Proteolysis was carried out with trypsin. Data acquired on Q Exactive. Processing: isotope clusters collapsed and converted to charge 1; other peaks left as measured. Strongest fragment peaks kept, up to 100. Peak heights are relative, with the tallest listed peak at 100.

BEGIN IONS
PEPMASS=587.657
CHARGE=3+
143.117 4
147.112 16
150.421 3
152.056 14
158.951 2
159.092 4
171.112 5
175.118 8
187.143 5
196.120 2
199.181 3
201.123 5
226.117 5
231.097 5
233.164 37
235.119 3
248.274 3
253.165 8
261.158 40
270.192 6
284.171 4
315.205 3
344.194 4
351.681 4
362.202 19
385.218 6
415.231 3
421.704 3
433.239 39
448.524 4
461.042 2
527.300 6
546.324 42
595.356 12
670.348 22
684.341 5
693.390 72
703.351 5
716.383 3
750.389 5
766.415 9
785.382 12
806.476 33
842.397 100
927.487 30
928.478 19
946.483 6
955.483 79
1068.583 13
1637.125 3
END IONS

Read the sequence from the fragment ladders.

A neutral mass of 1759.949 Da follows from the precursor at m/z 587.657 with charge 3+.

Take water plus a proton (19.018) as the start and read the y series from the C-terminus:
y1 147.112: +128.094 = K
y2 261.158: +114.046 = N
y3 362.202: +101.044 = T
y4 433.239: +71.037 = A
y5 546.324: +113.085 = L/I
y6 693.390: +147.066 = F
y7 806.476: +113.086 = L/I
Difference between MH+ and the last y ion: 954.48 = an unread stretch

Stepping through the b ions from the N-terminus, beginning from a proton (1.007):
b2 270.192: +269.185 = tentatively L/I + R, order unknown
b(n) 670.348: +400.156 = an unread stretch
b(n) 785.382: +115.034 = perhaps D
b(n) 842.397: +57.015 = G
b(n) 955.483: +113.086 = L/I
b(n) 1068.583: +113.100 = L/I

Partial sequence: [269.185 Da][400.156 Da][115.034 Da]GLLFLATNK. Leu and Ile weigh the same, so both are written L.

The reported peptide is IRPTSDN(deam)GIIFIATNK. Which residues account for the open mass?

269.185: IR, 269.185 by calculation
400.156: PTSD, 400.159 by calculation
115.034: N(deam), 115.027 by calculation
Calculated mass 1759.947 Da; observed 1759.949 Da.

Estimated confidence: firm
Peak identities:
- 143.117: internal GI-CO
- 147.112: y1
- 171.112: internal GI
- 175.118: b3-H2O++
- 253.165: b2-NH3
- 261.158: y2
- 270.192: b2
- 344.194: y3-H2O
- 362.202: y3
- 415.231: y4-H2O
- 421.704: b8++
- 433.239: y4
- 546.324: y5
- 670.348: b6
- 693.390: y6
- 785.382: b7
- 806.476: y7
- 842.397: b8
- 927.487: a9
- 955.483: b9
- 1068.583: b10